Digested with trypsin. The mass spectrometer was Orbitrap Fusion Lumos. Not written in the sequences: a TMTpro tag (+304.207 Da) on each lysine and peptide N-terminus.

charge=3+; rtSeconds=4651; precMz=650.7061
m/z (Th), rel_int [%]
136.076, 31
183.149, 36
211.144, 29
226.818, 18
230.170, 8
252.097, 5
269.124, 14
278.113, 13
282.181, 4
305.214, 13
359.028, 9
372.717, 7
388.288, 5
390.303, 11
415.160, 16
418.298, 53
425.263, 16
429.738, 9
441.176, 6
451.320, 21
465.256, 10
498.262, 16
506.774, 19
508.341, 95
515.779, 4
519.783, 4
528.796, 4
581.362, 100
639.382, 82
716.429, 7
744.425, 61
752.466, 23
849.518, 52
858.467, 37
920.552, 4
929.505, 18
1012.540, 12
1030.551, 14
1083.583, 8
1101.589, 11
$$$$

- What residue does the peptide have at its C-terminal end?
  K = lysine.

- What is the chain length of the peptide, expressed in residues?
  It contains 12 residues.

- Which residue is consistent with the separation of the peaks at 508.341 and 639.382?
  Taking the difference yields 131.041, in agreement with methionine (M), residue mass 131.040.

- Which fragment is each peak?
    136.076 immonium Y
  183.149 PL-CO internal
  211.144 PL internal
  278.113 YN internal
  282.181 APL internal
  305.214 whole tag
  390.303 a1
  418.298 b1
  425.263 y5(2+)
  441.176 YYN internal
  451.320 y1
  508.341 y2
  581.362 b2
  639.382 y3
  716.429 a3
  744.425 b3
  752.466 y4
  849.518 y5
  858.467 b4
  920.552 y6
  929.505 b5
  1012.540 b6-H2O
  1030.551 b6
  1083.583 b7-H2O
  1101.589 b7

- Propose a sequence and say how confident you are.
  IYYNATAPLMGK, 0.99

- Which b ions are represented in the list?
  b1, b2, b3, b4, b5, b6 and b7.